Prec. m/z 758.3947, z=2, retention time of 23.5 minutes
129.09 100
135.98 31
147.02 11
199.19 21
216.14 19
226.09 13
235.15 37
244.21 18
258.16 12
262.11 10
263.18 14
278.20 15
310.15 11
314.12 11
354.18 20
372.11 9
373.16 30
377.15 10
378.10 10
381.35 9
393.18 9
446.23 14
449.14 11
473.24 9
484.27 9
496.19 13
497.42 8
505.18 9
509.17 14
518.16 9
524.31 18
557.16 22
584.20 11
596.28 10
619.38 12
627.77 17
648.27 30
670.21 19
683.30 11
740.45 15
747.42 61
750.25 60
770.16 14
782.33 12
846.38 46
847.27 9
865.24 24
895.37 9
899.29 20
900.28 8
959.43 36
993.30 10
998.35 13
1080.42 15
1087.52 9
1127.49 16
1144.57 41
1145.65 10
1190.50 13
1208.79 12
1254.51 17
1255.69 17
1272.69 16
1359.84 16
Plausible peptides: {"(cam)-VSQGQLVVM(ox)QPEK": "80%"}
Measured neutral mass: 1514.775 Da
Peak annotations:
- a1, 129.09
- y1, 147.02
- a2, 216.14
- b2-H2O, 226.09
- b2, 244.21
- y2-H2O, 258.16
- b3-H2O, 354.18
- b3, 372.11
- y3, 373.16
- y4-NH3, 484.27
- b5, 557.16
- y5, 648.27
- b6, 670.21
- y6, 747.42
- p-NH3 2+, 750.25
- y7, 846.38
- y7 isotope, 847.27
- y8, 959.43
- y9, 1087.52
- y10-NH3, 1127.49
- y10, 1144.57
- y10 isotope, 1145.65
- y11-NH3, 1255.69
- y11, 1272.69
- y12, 1359.84

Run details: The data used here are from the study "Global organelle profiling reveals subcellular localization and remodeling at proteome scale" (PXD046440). Organisms in this study: Homo sapiens and Human coronavirus OC43. Digestion was done with trypsin. Fragmentation by HCD; spectra measured on Orbitrap Fusion Lumos. MS2 resolution: low (0.5 m/z tolerance).